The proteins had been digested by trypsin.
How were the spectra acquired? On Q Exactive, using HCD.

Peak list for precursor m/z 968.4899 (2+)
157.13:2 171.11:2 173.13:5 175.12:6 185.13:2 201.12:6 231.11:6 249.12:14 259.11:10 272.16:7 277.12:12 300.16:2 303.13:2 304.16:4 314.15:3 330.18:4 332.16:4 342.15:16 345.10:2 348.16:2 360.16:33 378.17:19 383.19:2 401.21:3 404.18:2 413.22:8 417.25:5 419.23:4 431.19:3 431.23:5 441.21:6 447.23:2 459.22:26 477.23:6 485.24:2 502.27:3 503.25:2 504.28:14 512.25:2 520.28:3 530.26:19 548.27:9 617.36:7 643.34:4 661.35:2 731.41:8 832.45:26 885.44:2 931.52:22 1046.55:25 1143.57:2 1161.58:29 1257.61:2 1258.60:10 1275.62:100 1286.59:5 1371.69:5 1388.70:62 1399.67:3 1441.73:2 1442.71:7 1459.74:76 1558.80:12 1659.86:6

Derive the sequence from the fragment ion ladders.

For the precursor at m/z 968.4899 in charge state 2+, the neutral mass is 1934.965 Da.

y series from the C-terminal end, starting value H2O + H+ (19.018):
y1 175.12: +156.10 = R
y2 304.16: +129.04 = E
y3 417.25: +113.09 = L/I
y4 504.28: +87.03 = S
y5 617.36: +113.08 = L/I
y6 731.41: +114.05 = N
y7 832.45: +101.04 = T
y8 931.52: +99.07 = V
y9 1046.55: +115.03 = D
y10 1161.58: +115.03 = D
y11 1275.62: +114.04 = N
y12 1388.70: +113.08 = L/I
y13 1459.74: +71.04 = A
y14 1558.80: +99.06 = V
y15 1659.86: +101.06 = T
Remaining mass between the last y ion and MH+: 276.11 = a gap, perhaps E + F

Start at 1.007 (a proton) and follow the b series from the N-terminus:
b2 277.12: +276.11 = a gap, perhaps E + F
b3 378.17: +101.05 = T
b4 477.23: +99.06 = V
b5 548.27: +71.04 = A
b6 661.35: +113.08 = L/I

Reading, N- to C-terminus: <gap 276.11>TVALNDDVTNLSLER (unresolved stretches are given as masses). L is written for L/I.

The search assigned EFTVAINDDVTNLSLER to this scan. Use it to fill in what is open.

276.11: EF, 276.111 by calculation
The peptide's calculated mass is 1934.959 Da.

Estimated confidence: 0.99
Assigned peaks:
- 1275.62: y11
- 1459.74: y13
- 1388.70: y12
- 360.16: b3-H2O
- 1161.58: y10
- 459.22: b4-H2O
- 832.45: y7
- 1046.55: y9
- 931.52: y8
- 530.26: b5-H2O
- 378.17: b3
- 504.28: y4
- 249.12: a2
- 1558.80: y14
- 277.12: b2
- 259.11: b2-H2O
- 1258.60: y11-NH3
- 548.27: b5
- 731.41: y6
- 617.36: y5
- 272.16: internal-TVA
- 1442.71: y13-NH3
- 175.12: y1
- 201.12: internal-TV
- 1659.86: y15
- 477.23: b4
- 417.25: y3
- 173.13: internal-TV-CO
- 643.34: b6-H2O
- 419.23: internal-FTVA
- 304.16: y2
- 520.28: a5
- 185.13: internal-AI
- 157.13: internal-AI-CO
- 1441.73: y13-H2O
- 1257.61: y11-H2O
- 171.11: internal-VA
- 1143.57: y10-H2O
- 661.35: b6
- 345.10: internal-NDD